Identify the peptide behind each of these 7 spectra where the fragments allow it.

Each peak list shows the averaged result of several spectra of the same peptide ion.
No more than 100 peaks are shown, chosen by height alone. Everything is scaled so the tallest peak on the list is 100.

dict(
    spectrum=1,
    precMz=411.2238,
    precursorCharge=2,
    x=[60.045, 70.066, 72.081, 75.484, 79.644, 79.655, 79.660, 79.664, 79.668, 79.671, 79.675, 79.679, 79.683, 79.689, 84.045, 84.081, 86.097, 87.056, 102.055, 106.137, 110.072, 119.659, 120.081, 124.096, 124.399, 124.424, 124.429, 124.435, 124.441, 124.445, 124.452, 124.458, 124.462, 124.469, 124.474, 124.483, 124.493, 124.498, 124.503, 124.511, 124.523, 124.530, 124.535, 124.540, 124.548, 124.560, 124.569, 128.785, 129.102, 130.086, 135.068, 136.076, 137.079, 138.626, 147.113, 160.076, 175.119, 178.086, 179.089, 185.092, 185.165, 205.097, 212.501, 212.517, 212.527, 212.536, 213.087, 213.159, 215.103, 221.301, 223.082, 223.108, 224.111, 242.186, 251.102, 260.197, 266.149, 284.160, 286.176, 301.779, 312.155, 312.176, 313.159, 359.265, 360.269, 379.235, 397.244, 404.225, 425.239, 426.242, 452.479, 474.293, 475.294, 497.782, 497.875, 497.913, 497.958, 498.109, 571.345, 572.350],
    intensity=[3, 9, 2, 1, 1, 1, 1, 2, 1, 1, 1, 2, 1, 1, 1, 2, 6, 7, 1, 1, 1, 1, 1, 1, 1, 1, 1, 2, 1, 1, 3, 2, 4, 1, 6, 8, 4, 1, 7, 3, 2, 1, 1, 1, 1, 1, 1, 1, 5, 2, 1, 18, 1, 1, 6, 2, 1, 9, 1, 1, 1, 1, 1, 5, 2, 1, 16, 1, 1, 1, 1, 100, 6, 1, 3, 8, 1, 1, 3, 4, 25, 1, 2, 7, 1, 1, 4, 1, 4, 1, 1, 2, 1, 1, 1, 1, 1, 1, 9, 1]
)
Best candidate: SYPDVLK
Reliability: 0.99
Calculated mass: 820.4331 Da
Stretches of unproven order: S1-Y2
Peak identities:
60.045	a1
70.066	imm P
72.081	imm V
84.081	imm K-NH3
86.097	imm L/I
129.102	y1-H2O
130.086	y1-NH3
136.076	imm Y
137.079	imm Y M+1
147.113	y1
185.092	int(PD-CO)
185.165	int(VL-CO)
213.087	int(PD)
213.159	int(VL)
215.103	int(DV)
223.108	a2
224.111	a2 M+1
242.186	y2-H2O
251.102	b2
260.197	y2
286.176	y5^2
312.155	int(PDV)
313.159	int(PDV) M+1
359.265	y3
360.269	y3 M+1
425.239	int(PDVL)
426.242	int(PDVL) M+1
474.293	y4
475.294	y4 M+1
571.345	y5
572.350	y5 M+1

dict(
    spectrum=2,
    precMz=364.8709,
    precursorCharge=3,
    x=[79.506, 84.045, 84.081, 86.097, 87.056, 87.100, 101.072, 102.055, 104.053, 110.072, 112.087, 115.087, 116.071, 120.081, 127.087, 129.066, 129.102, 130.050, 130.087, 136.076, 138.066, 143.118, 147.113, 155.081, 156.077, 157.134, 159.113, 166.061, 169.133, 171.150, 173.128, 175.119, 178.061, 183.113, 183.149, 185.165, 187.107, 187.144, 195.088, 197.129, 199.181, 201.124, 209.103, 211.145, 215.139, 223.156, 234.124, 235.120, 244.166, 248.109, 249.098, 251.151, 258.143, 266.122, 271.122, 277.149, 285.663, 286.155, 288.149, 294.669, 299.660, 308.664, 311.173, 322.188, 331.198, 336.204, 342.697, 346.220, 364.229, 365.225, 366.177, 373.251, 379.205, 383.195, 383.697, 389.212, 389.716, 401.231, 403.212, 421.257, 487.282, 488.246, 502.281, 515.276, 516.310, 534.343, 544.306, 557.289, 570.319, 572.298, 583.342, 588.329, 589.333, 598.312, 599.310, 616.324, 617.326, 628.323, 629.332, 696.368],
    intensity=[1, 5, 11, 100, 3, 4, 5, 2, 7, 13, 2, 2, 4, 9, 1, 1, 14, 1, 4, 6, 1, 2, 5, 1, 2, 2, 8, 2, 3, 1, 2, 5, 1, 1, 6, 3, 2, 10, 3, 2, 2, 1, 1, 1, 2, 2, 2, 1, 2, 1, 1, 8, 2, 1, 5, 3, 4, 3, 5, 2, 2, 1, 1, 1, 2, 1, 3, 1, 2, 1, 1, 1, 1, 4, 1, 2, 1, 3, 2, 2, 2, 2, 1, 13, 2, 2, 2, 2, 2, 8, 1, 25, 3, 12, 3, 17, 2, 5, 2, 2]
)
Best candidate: TLLHAGPPMR
Reliability: 0.99
Calculated mass: 1091.5910 Da
Stretches of unproven order: T1-L2, G6-P7, P8-M9
Peak identities:
86.097	imm L/I
87.100	imm L/I M+1
104.053	imm M
110.072	imm H
112.087	imm R-NH3
175.119	y1
187.144	a2
197.129	b2-H2O
215.139	b2
266.122	int(HAG)
288.149	y2-H2O
322.188	int(LHA)
364.229	int(LLH)
379.205	int(LHAG)
383.195	y7^2
383.697	y7^2 M+1
403.212	y3
557.289	y5
628.323	y6
629.332	y6 M+1

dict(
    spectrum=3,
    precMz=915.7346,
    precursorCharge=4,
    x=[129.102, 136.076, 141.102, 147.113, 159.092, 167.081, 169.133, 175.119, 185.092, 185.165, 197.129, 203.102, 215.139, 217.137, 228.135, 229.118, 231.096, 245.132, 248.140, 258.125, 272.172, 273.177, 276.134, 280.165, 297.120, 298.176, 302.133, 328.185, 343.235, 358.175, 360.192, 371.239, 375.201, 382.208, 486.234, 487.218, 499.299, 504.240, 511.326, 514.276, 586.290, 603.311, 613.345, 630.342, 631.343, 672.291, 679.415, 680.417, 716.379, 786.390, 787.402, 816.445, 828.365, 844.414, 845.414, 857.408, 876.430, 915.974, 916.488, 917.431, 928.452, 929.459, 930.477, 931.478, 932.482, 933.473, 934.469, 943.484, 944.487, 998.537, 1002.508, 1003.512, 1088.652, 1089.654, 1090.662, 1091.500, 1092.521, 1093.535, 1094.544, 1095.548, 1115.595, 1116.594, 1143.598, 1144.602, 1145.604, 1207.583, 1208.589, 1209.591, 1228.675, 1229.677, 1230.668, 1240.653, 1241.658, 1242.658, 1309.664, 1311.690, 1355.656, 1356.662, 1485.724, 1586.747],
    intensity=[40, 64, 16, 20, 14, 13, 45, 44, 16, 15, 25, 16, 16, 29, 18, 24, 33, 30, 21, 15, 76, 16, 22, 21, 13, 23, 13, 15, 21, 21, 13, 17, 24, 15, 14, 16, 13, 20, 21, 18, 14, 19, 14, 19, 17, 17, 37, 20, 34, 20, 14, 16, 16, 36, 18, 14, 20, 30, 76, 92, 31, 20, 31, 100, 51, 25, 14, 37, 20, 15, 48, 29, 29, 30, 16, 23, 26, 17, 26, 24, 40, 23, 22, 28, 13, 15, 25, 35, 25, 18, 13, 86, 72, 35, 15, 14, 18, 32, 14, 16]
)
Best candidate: TN[Deamidated]SSSSVLVGPLFGSSAPAPVTVGN[Deamidated]TAAPAVAAPAPAPVK
Reliability: 0.60
Peak identities:
129.102	y1-H2O
147.113	y1
343.235	y3
511.326	y5
679.415	y7
680.417	y7 M+1
876.430	b9
1088.652	y12
1089.654	y12 M+1
1090.662	y12 M+2
1115.595	a12
1116.594	a12 M+1
1143.598	b12
1144.602	b12 M+1
1145.604	b12 M+2

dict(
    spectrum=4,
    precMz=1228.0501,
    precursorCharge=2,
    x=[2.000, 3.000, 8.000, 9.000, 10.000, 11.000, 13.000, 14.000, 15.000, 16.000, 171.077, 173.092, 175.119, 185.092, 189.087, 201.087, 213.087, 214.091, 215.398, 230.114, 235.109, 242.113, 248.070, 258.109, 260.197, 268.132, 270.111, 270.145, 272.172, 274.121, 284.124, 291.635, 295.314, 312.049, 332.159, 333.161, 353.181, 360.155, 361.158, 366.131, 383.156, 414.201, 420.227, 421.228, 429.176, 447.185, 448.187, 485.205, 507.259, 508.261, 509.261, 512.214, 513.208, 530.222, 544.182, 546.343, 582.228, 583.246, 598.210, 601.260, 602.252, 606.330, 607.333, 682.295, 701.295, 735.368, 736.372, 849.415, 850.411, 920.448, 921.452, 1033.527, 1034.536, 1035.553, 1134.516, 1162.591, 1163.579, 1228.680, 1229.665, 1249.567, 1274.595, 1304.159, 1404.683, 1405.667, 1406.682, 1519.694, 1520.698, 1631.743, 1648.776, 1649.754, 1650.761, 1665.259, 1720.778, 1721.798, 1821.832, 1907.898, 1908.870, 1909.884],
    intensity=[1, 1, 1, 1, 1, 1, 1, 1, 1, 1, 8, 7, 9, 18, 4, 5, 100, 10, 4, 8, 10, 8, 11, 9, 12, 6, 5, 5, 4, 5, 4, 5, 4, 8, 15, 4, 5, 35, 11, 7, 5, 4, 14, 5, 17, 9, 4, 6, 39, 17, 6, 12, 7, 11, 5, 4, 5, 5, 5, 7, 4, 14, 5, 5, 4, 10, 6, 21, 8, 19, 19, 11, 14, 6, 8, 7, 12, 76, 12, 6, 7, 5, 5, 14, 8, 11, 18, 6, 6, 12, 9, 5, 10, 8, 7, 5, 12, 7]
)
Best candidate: STPDFSTAENN[Deamidated]QELANEVSC[Carbamidomethyl]LK
Reliability: 0.60
Runners-up: STPDFSTAEN[Deamidated]NQELANEVSC[Carbamidomethyl]LK, probability 0.35
Same sequence; the site is what is uncertain.
Peak identities for the first candidate:
171.077	b2-H2O
189.087	b2
260.197	y2
268.132	b3-H2O
360.155	int(PDF)
361.158	int(SC[Carbamidomethyl]L)
383.156	b4-H2O
414.201	int(ANEV)
420.227	y3
421.228	y3 M+1
447.185	int(PDFS)
448.187	int(PDFS) M+1
507.259	y4
508.261	y4 M+1
509.261	y4 M+2
530.222	b5-H2O
606.330	y5
607.333	y5 M+1
735.368	y6
736.372	y6 M+1
849.415	y7
850.411	y7 M+1
920.448	y8
921.452	y8 M+1
1033.527	y9
1034.536	y9 M+1
1035.553	y9 M+2
1162.591	y10
1405.667	y12
1406.682	y12 M+1
1519.694	y13
1520.698	y13 M+1
1631.743	y14-NH3
1648.776	y14
1649.754	y14 M+1
1650.761	y14 M+2
1907.898	y17
1908.870	y17 M+1
1909.884	y17 M+2

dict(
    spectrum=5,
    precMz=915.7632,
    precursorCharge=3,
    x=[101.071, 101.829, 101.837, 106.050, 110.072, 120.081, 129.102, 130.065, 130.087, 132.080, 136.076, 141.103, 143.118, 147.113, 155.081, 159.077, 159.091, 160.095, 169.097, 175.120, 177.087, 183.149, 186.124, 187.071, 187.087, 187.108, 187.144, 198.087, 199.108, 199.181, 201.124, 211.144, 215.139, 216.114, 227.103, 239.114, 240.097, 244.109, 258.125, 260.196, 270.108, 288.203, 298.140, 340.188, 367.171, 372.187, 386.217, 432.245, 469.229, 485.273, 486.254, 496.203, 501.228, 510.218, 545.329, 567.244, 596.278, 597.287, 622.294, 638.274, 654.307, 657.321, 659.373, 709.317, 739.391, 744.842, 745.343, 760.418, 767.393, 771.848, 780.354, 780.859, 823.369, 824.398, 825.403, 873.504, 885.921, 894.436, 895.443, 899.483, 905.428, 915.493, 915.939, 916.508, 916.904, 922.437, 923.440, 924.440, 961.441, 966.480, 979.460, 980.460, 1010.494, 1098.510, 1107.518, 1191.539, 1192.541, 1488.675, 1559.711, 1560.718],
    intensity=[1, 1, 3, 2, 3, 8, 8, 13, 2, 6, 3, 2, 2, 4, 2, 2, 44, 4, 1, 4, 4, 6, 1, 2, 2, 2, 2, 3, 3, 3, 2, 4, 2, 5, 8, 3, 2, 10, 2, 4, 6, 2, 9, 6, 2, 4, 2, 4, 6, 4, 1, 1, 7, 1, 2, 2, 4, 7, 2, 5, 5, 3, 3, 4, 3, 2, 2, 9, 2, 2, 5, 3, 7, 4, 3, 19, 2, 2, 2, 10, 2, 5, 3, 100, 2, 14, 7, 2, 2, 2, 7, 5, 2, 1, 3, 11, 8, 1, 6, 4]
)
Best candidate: THGAGPTSNVGPDPEAAPIEEQGLGWAS
Reliability: 0.99
Calculated mass: 2744.2678 Da
Stretches of unproven order: T1-H2, G3-A4, G5-T7, S8-N9, P12-D13, P14-A16, P18-W26
Peak identities:
101.071	imm Q
106.050	y1
110.072	imm H
159.077	y2-H2O
159.091	imm W
160.095	imm W M+1
177.087	y2
239.114	b2
270.108	int(GPD)
298.140	int(PEA)
340.188	int(PIE)
367.171	b4
469.229	int(PIEE)
510.218	int(PDPEA)
596.278	b13^2
597.287	int(PIEEQ)
622.294	b7
654.307	int(PIEEQG)
744.842	b16^2
745.343	b16^2 M+1
771.848	b17-NH3^2
780.354	b17^2
780.859	b17^2 M+1
823.369	b9
894.436	a10
895.443	a10 M+1
922.437	b10
923.440	b10 M+1
924.440	b10 M+2
961.441	b11-H2O
979.460	b11
980.460	b11 M+1
1191.539	b13
1192.541	b13 M+1
1488.675	b16
1559.711	b17
1560.718	b17 M+1

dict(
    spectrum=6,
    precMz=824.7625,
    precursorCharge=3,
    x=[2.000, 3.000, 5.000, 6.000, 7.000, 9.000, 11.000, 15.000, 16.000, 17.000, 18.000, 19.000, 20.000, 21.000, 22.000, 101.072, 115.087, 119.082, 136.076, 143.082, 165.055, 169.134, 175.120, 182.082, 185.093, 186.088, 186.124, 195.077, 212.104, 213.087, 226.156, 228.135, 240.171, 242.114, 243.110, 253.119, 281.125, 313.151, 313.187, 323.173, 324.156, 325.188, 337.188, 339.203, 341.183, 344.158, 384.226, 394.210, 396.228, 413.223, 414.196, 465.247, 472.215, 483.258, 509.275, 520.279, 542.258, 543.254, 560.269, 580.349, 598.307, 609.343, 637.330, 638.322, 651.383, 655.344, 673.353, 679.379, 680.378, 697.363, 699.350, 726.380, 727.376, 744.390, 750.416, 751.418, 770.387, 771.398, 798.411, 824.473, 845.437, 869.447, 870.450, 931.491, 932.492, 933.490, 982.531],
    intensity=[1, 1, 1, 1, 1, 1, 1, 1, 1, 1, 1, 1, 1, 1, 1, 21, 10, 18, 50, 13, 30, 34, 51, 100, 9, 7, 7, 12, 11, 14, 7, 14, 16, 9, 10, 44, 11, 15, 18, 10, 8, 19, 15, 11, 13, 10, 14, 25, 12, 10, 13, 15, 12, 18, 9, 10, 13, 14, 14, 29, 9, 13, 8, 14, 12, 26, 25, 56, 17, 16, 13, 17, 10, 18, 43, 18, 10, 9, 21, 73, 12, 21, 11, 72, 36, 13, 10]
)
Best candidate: TQTTQLATGGQQLNVPGISGPVAAY
Reliability: 0.90
Calculated mass: 2471.2656 Da
Stretches of unproven order: T1-Q5, G9-V15, P16-G20, P21-V22
Peak identities:
101.072	imm Q
136.076	imm Y
182.082	y1
212.104	b2-H2O
213.087	b2-NH3
242.114	int(SGP)
243.110	int(GGQ)
253.119	y2
313.151	b3-H2O
313.187	int(QLA)
324.156	y3
325.188	int(GPVA)
339.203	int(PVAA)
341.183	int(SGPV)
344.158	int(TGGQ)
414.196	b4-H2O
509.275	int(PGISGP)
520.279	y5
542.258	b5-H2O
560.269	b5
655.344	b6-H2O
673.353	b6
726.380	b7-H2O
727.376	b7-H2O M+1
744.390	b7
845.437	b8
931.491	y10
932.492	y10 M+1
933.490	y10 M+2

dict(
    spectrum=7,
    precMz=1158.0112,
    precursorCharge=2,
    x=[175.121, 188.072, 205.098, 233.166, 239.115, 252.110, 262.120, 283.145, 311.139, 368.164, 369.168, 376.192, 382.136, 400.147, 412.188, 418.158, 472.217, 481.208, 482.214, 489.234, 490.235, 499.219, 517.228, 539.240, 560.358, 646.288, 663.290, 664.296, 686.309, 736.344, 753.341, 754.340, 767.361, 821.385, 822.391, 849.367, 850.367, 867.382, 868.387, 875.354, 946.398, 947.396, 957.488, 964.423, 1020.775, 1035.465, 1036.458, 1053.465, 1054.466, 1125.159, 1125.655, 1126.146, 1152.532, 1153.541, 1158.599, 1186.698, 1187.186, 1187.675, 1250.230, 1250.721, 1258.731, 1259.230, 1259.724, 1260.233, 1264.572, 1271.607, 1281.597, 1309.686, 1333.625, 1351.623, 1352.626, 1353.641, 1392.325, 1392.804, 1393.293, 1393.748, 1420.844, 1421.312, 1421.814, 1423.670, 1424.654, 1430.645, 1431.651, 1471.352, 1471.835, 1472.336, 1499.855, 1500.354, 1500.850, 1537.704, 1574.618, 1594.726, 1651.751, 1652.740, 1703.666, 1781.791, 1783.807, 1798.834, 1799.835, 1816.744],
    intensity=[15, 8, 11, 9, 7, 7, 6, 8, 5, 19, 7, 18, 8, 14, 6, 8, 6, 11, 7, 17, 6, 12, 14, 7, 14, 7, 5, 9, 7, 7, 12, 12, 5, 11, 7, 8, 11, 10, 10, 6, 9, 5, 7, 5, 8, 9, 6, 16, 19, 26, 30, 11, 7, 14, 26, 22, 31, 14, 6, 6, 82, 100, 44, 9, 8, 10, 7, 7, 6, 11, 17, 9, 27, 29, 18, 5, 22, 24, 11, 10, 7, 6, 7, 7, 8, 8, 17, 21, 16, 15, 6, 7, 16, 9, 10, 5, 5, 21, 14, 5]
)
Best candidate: SSEGGVFNN[Deamidated]AAQVWNHTFYW
Reliability: 0.80
Runners-up: SSEGGVFN[Deamidated]NAAQVWNHTFYW, probability 0.20
Same sequence; the site is what is uncertain.
Peak identities for the first candidate:
205.098	y1
368.164	y2
369.168	y2 M+1
400.147	b5-H2O
412.188	int(TFY)
418.158	b5
489.234	a6
490.235	a6 M+1
499.219	b6-H2O
517.228	b6
539.240	int(WNHT)
646.288	b7-H2O
664.296	b7
753.341	y5
849.367	y6-H2O
850.367	b16^2
867.382	y6
868.387	y6 M+1
875.354	b9-H2O
946.398	b10-H2O
947.396	b10-H2O M+1
964.423	b10
1035.465	b11
1036.458	b11 M+1
1053.465	y7
1054.466	y7 M+1
1152.532	y8
1333.625	y10-H2O
1351.623	y10
1352.626	y10 M+1
1353.641	y10 M+2
1430.645	b14-H2O
1431.651	b14-NH3
1537.704	y12
1651.751	y13
1652.740	y13 M+1
1781.791	y14-NH3
1783.807	b17-NH3
1798.834	y14
1799.835	y14 M+1

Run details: Sample origin: Escherichia coli. The fragmentation method was HCD.